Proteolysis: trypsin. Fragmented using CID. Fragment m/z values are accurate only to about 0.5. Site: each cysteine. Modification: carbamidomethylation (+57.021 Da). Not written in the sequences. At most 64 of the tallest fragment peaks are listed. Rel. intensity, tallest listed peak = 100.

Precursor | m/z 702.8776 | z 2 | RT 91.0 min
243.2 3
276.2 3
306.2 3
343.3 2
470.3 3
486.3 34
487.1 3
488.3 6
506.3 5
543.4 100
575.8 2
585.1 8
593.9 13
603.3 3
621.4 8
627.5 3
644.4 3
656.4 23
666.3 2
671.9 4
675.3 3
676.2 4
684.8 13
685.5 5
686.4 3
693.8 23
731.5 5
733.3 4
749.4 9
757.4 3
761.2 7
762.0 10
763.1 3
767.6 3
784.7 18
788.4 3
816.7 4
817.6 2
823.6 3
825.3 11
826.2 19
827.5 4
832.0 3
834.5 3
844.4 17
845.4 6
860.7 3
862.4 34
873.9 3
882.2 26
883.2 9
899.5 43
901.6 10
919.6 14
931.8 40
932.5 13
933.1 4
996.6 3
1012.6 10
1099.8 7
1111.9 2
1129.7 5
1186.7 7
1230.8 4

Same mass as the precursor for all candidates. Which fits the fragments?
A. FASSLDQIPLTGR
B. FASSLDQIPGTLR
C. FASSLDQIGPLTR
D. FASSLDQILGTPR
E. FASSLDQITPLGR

Selected: C, FASSLDQIGPLTR.

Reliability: near certain, 99%
Annotated peaks: 543.4 (y5) | 899.5 (y8) | 862.4 (b8) | 486.3 (y4) | 693.8 (parent-H2O++) | 656.4 (y6) | 784.7 (y7) | 844.4 (b8-H2O) | 919.6 (b9) | 593.9 (y11++) | 901.6 (b9-H2O) | 1012.6 (y9) | 749.4 (b7) | 621.4 (b6) | 585.1 (y11-H2O++) | 1099.8 (y10) | 1186.7 (y11) | 488.3 (b5-H2O) | 506.3 (b5) | 1129.7 (b11) | 731.5 (b7-H2O) | 1230.8 (b12) | 276.2 (y2) | 834.5 (a8) | 603.3 (b6-H2O) | 306.2 (b3)